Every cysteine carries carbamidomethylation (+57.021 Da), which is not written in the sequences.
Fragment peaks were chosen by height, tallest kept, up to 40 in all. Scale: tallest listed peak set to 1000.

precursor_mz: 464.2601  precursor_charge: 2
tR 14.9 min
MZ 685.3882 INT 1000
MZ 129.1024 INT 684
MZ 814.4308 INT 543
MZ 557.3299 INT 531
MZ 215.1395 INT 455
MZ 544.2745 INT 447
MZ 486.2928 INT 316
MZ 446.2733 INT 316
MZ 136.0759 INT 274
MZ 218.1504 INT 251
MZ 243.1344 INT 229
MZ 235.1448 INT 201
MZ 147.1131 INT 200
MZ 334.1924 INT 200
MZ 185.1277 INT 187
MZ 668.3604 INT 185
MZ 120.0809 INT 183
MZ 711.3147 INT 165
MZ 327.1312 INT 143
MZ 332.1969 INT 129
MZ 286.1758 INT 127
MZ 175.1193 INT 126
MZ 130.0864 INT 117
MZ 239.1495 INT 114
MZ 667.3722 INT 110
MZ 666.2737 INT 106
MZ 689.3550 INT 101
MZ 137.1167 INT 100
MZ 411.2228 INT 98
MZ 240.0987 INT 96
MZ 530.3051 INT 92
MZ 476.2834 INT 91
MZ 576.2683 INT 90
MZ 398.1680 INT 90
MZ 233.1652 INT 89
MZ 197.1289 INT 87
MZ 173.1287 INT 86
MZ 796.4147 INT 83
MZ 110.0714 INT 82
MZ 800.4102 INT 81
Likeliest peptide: IEQASLTR(+10.01)
ID confidence: 0.99
Chemical formula: C32[13C]6H68N8[15N]4O14; Calculated mass: 926.5061 Da; Error: -0.4 ppm; Source protein: Antiviral innate immune response effector IFIT1 (IFIT1, P09914)
Fragment annotation:
MZ 685.3882 INT 1000 y6
MZ 129.1024 INT 684 none
MZ 814.4308 INT 543 y7
MZ 557.3299 INT 531 y5
MZ 215.1395 INT 455 a2
MZ 544.2745 INT 447 none
MZ 486.2928 INT 316 y4
MZ 446.2733 INT 316 none
MZ 136.0759 INT 274 none
MZ 218.1504 INT 251 none
MZ 243.1344 INT 229 b2
MZ 235.1448 INT 201 none
MZ 147.1131 INT 200 none
MZ 334.1924 INT 200 y6-H2O^2
MZ 185.1277 INT 187 y1
MZ 668.3604 INT 185 y6-NH3
MZ 120.0809 INT 183 none
MZ 711.3147 INT 165 none
MZ 327.1312 INT 143 none
MZ 332.1969 INT 129 none
MZ 286.1758 INT 127 y2
MZ 175.1193 INT 126 none
MZ 130.0864 INT 117 none
MZ 239.1495 INT 114 none
MZ 667.3722 INT 110 y6-H2O
MZ 666.2737 INT 106 none
MZ 689.3550 INT 101 none
MZ 137.1167 INT 100 none
MZ 411.2228 INT 98 none
MZ 240.0987 INT 96 none
MZ 530.3051 INT 92 none
MZ 476.2834 INT 91 none
MZ 576.2683 INT 90 none
MZ 398.1680 INT 90 none
MZ 233.1652 INT 89 none
MZ 197.1289 INT 87 none
MZ 173.1287 INT 86 none
MZ 796.4147 INT 83 y7-H2O
MZ 110.0714 INT 82 none
MZ 800.4102 INT 81 none

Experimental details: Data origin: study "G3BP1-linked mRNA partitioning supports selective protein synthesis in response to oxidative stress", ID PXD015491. Sample from Homo sapiens. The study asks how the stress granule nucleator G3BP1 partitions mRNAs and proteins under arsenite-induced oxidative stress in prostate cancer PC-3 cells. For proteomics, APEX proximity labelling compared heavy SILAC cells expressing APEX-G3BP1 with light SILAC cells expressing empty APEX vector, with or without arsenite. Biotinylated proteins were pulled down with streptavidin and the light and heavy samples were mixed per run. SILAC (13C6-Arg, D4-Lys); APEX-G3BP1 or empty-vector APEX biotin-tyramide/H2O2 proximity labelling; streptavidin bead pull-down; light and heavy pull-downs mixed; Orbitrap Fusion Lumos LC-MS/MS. Experimental condition: strain: PC-3; material: cells; extract: streptavidin pull-down of APEX-biotinylated proteins; silac mix: light empty-vector APEX control and heavy APEX-G3BP1. Digestion enzyme: trypsin. Spectra were recorded on Orbitrap Fusion Lumos using HCD fragmentation.